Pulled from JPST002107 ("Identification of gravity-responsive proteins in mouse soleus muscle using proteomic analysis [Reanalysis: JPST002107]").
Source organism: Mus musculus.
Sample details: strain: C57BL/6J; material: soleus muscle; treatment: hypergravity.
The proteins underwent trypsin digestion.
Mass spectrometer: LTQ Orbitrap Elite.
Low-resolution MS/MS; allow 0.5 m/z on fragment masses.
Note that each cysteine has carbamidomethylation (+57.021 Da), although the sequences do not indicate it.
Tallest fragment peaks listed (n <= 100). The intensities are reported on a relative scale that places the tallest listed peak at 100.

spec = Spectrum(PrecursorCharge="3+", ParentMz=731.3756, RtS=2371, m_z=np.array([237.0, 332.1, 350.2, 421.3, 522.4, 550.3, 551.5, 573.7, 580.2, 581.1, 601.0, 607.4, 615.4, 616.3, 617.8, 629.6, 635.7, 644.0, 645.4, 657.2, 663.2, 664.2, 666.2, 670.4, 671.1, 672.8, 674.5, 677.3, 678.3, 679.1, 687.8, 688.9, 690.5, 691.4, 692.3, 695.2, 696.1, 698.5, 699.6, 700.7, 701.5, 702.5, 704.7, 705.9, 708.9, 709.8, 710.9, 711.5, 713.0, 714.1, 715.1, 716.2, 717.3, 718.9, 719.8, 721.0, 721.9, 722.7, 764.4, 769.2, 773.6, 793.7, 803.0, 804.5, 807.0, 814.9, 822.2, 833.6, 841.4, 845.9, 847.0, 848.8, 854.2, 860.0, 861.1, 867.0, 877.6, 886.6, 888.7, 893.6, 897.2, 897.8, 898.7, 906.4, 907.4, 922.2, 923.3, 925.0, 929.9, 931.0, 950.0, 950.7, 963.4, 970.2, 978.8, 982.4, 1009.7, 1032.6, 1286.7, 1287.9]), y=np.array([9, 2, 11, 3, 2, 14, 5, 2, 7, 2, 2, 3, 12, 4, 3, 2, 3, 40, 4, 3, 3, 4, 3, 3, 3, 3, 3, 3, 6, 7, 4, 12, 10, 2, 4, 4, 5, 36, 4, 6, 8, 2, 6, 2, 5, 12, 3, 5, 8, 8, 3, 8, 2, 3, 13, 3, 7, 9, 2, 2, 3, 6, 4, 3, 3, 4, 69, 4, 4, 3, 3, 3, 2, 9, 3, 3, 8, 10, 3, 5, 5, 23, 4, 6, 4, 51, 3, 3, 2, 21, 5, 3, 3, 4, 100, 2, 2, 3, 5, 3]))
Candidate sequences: no confident match